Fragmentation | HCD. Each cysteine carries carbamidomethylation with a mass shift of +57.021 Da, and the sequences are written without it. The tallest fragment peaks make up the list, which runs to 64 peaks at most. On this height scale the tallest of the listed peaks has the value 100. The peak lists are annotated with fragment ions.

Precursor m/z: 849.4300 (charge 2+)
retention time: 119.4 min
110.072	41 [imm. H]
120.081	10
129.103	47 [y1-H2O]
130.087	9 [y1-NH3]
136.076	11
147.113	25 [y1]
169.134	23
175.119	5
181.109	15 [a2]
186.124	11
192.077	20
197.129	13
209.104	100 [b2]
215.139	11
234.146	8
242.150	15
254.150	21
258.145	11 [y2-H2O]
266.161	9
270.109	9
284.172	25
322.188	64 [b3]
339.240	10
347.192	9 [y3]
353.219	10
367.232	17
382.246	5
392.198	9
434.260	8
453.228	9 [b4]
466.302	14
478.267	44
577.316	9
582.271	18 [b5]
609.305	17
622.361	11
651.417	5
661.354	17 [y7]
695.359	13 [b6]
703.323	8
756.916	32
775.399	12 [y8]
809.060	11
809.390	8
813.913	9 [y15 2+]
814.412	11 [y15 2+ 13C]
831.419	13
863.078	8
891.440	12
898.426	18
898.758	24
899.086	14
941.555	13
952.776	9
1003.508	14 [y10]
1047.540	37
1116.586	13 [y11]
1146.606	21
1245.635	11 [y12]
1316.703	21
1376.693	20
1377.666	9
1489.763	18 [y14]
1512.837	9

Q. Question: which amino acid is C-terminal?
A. Lysine [K].

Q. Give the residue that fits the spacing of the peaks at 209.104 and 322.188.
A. Gap of 113.084 observed, consistent with residue mass 113.084 for leucine or isoleucine (L/I).

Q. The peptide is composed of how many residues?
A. Peptide length = 16 residues.

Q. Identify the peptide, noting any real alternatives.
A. AHLMEIQ(deam)VNGGTVAEK
P(correct): 85%
Not ruled out: AHLMEIQVN(deam)GGTVAEK (confidence 15%)